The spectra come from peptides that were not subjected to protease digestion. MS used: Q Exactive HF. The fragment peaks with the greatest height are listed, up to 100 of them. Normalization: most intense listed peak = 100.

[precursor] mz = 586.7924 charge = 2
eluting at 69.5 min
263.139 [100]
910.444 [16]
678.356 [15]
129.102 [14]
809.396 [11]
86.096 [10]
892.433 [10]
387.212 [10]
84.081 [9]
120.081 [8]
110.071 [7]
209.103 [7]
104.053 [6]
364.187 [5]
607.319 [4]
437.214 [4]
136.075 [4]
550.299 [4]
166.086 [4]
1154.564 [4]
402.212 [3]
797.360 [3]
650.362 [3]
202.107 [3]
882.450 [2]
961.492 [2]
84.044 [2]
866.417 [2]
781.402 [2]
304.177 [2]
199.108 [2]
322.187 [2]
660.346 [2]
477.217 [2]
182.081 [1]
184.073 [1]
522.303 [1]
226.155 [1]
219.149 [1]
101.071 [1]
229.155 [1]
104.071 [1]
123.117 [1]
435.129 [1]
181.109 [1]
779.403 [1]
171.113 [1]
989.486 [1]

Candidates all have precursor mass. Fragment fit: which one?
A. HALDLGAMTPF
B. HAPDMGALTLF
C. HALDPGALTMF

Option A, HALDLGAMTPF.

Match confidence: confident, 99%
Annotation: 263.139 y2 | 910.444 b9 | 678.356 b7 | 809.396 b8 | 86.096 imm(L/I) | 892.433 b9-H2O | 120.081 imm(F) | 110.071 imm(H) | 209.103 b2 | 104.053 imm(M) | 364.187 y3 | 607.319 b6 | 437.214 b4 | 550.299 b5 | 166.086 y1 | 650.362 a7 | 882.450 a9 | 781.402 a8 | 304.177 b3-H2O | 199.108 int(TP) | 322.187 b3 | 660.346 b7-H2O | 477.217 y4-H2O | 522.303 a5 | 181.109 a2 | 171.113 int(LG) | 989.486 b10-H2O